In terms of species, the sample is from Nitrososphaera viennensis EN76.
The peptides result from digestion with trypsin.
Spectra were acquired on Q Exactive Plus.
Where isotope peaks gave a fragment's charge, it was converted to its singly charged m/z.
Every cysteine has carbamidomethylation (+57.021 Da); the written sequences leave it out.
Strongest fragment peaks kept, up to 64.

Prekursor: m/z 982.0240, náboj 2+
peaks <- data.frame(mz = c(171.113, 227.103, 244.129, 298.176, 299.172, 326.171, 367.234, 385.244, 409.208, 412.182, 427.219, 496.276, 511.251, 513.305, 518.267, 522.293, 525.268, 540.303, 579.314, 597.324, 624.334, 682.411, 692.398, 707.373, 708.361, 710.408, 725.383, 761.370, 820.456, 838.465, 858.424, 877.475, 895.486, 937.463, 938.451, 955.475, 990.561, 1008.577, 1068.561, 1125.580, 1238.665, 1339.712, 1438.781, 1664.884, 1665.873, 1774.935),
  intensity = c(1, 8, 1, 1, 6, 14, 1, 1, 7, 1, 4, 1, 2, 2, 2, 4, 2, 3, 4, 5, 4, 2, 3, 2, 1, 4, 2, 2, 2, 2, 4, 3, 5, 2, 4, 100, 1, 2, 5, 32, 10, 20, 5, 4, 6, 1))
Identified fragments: 518.267 = y5; 761.370 = y7; 858.424 = y8; 955.475 = y9; 1068.561 = y10; 1125.580 = y11; 1238.665 = y12; 1339.712 = y13; 1438.781 = y14; 1664.884 = y16; 171.113 = b2; 299.172 = b3; 525.268 = b5; 624.334 = b6; 725.383 = b7; 838.465 = b8; 895.486 = b9; 1008.577 = b10; 937.463 = y9-H2O; 938.451 = y9-NH3; 1774.935 = y17-H2O; 707.373 = b7-H2O; 708.361 = b7-NH3; 820.456 = b8-H2O; 877.475 = b9-H2O; 990.561 = b10-H2O; 227.103 = int PE; 326.171 = int PEV; 385.244 = int TIGI; 412.182 = int GQPE; 427.219 = int PEVT; 540.303 = int PEVTI; 597.324 = int PEVTIG; 1665.873 = y16 M+1
Hits:
1) IGQPEVTIGIPPGWGGTQR (high)
Formula: C88H139N25O26 | Precursor mass error: +0.6 ppm | Matched intensity: 89% | Source protein: 3-hydroxybutyryl-CoA dehydratase (NVIE_008340, A0A060HPB6) | Position in protein: 131-149 | Taxon: Nitrososphaera viennensis | Neutral mass: 1962.033 Da | Order taken from the database: I1-G2, P4-E5, G13-W14, G15-R19